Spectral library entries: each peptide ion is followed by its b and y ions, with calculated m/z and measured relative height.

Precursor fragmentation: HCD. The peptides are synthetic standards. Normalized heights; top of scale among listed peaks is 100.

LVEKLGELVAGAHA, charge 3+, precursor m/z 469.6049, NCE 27
213.160 <38> b2+
227.114 <28> y2+
263.143 <9> y6++
298.151 <7> y3+
342.202 <4> b3+
355.172 <41> y4+
385.226 <5> b7++
426.210 <100> y5+
441.768 <10> b8++
469.259 <42> y10++
525.278 <39> y6+
533.306 <19> y11++
597.828 <76> y12++
638.362 <14> y7+
640.403 <9> b6+
647.362 <45> y13++
769.445 <46> b7+
824.426 <16> y9+
882.529 <38> b8+
937.510 <24> y10+

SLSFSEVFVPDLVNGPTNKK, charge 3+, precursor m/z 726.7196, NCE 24
147.113 <6> y1+
201.123 <44> b2+
288.155 <21> b3+
294.179 <2> y5++
435.224 <4> b4+
485.788 <3> y9++
522.256 <3> b5+
587.351 <2> y5+
591.828 <28> y11++
641.362 <12> y12++
644.373 <3> y6+
651.298 <2> b6+
714.896 <37> y13++
750.367 <3> b7+
758.416 <6> y7+
764.430 <30> y14++
828.951 <24> y15++
857.484 <2> y8+
872.467 <68> y16++
897.435 <3> b8+
946.002 <33> y17++
970.568 <3> y9+
989.518 <100> y18++
996.504 <3> b9+
1182.648 <40> y11+
1281.716 <4> y12+
1428.785 <3> y13+

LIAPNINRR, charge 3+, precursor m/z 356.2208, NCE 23
175.119 <1> y1+
227.175 <5> b2+
279.677 <1> y4++
298.213 <1> b3+
331.220 <1> y2+
336.699 <1> y5++
385.225 <13> y6++
420.744 <100> y7++
445.263 <1> y3+
446.772 <1> b8++
477.286 <32> y8++
558.347 <1> y4+
672.390 <1> y5+
769.443 <1> y6+

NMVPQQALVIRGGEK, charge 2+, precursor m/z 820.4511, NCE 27
147.113 <1> y1+
246.091 <34> b2+
345.159 <34> b3+
390.198 <2> y4+
546.299 <3> y5+
648.375 <100> y12++
659.383 <5> y6+
697.909 <18> y13++
758.452 <5> y7+
763.430 <1> y14++
871.536 <4> y8+
942.573 <6> y9+
1070.632 <5> y10+
1198.690 <1> y11+
1295.743 <69> y12+
1394.811 <2> y13+

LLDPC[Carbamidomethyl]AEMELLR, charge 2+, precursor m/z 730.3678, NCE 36
175.119 <15> y1+
227.175 <19> b2+
288.203 <5> y2+
342.202 <11> b3+
401.287 <12> y3+
511.244 <3> y8++
530.330 <10> y4+
559.770 <33> y9++
617.284 <1> y10++
661.370 <30> y5+
790.413 <33> y6+
861.450 <66> y7+
1021.481 <54> y8+
1118.533 <100> y9+
1233.560 <22> y10+
1346.644 <2> y11+

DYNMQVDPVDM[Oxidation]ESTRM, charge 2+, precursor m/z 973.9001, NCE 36
279.098 <84> b2+
306.159 <12> y2+
393.140 <100> b3+
407.207 <12> y3+
494.239 <29> y4+
524.181 <16> b4+
541.236 <4> y9++
623.282 <17> y5+
751.308 <5> b6+
770.317 <16> y6+
885.344 <9> y7+

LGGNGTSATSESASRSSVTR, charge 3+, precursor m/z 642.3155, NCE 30
171.113 <16> b2+
228.134 <8> b3+
342.177 <10> b4+
475.754 <6> y9++
583.792 <14> y11++
634.315 <39> y12++
669.834 <46> y13++
713.350 <100> y14++
763.874 <41> y15++
792.385 <76> y16++
849.406 <21> y17++
877.917 <41> y18++
906.428 <91> y19++

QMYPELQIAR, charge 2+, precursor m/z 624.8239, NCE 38
175.119 <23> y1+
246.156 <6> y2+
260.106 <15> b2+
359.240 <6> y3+
413.743 <13> y7++
423.170 <10> b3+
487.299 <11> y4+
600.383 <34> y5+
729.425 <21> y6+
826.478 <100> y7+
989.541 <34> y8+
1120.582 <5> y9+

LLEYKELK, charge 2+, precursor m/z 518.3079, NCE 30
147.113 <12> y1+
227.175 <35> b2+
260.197 <20> y2+
340.703 <2> y5++
356.218 <7> b3+
389.239 <8> y3+
405.224 <5> y6++
461.766 <38> y7++
517.334 <11> y4+
519.281 <1> b4+
647.376 <1> b5+
680.398 <32> y5+
776.419 <15> b6+
809.440 <100> y6+
889.503 <3> b7+
922.524 <30> y7+

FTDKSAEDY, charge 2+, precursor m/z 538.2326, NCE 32
182.081 <100> y1+
249.123 <22> b2+
297.108 <47> y2+
364.150 <7> b3+
390.182 <2> b7++
447.696 <4> b8++
492.245 <10> b4+
579.277 <14> b5+
584.220 <1> y5+
650.314 <12> b6+
712.315 <13> y6+
779.357 <18> b7+
827.342 <46> y7+
894.384 <34> b8+
928.389 <39> y8+